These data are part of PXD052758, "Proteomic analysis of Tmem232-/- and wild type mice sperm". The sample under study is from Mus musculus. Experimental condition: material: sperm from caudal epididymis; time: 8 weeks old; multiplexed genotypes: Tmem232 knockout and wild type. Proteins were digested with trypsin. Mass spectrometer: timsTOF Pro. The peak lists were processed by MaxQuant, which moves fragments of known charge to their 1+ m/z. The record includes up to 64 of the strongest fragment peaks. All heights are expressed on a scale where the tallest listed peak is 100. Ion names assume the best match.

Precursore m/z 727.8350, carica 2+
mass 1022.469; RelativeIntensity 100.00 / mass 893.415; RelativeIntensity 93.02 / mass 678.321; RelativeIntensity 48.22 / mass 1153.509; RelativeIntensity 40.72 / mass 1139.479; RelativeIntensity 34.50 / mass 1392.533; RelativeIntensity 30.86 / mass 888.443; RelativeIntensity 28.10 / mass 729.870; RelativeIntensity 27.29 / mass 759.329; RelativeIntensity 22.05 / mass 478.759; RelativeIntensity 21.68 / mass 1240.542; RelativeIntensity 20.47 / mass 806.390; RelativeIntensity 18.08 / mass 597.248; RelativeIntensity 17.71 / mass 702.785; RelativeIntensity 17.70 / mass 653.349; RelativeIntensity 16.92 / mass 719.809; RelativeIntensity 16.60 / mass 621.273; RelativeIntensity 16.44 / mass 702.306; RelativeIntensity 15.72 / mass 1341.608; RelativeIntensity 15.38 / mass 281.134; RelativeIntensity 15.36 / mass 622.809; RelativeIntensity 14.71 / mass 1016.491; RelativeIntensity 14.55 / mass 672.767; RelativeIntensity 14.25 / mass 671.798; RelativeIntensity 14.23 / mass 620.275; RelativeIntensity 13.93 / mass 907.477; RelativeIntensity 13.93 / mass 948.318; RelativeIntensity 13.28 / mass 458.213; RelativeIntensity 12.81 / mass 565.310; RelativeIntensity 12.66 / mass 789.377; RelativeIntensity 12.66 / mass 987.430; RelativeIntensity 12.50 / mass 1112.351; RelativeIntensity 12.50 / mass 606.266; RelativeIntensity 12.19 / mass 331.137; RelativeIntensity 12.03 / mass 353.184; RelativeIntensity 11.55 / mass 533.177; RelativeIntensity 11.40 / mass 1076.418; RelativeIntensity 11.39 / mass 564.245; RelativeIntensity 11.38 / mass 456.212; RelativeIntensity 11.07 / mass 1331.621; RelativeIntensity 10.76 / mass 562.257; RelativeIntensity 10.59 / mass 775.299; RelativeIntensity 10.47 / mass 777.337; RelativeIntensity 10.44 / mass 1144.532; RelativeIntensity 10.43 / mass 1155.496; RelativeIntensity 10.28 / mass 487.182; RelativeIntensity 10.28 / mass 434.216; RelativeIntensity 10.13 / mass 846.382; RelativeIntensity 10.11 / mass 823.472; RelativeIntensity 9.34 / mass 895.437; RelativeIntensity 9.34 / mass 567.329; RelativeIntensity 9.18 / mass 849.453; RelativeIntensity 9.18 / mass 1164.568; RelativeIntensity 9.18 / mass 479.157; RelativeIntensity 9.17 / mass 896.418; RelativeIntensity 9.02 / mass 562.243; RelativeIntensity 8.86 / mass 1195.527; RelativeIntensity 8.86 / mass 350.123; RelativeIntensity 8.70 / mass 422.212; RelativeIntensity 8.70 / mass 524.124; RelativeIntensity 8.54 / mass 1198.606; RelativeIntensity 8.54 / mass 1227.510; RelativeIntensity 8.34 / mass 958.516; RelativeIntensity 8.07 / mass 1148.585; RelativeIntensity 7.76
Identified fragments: 678.321 y6, 806.390 y7, 893.415 y8, 1022.469 y9, 1153.509 y10, 1240.542 y11, 1341.608 y12, 562.257 b5, 777.337 b7, 789.377 y7-NH3, 759.329 b7-H2O, 846.382 b8-H2O, 1076.418 b10-H2O
Candidate peptides:
- LTSMESQSDDITK | confident, 99%
Modifications: none
Error: -3.6 ppm
Bond coverage: 7 of 12
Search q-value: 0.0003
Source protein: Dynein axonemal intermediate chain 1 (Dnai1, Q8C0M8)
Protein positions: 267-279
Species: Mus musculus
Order not shown by the fragments: S8-K13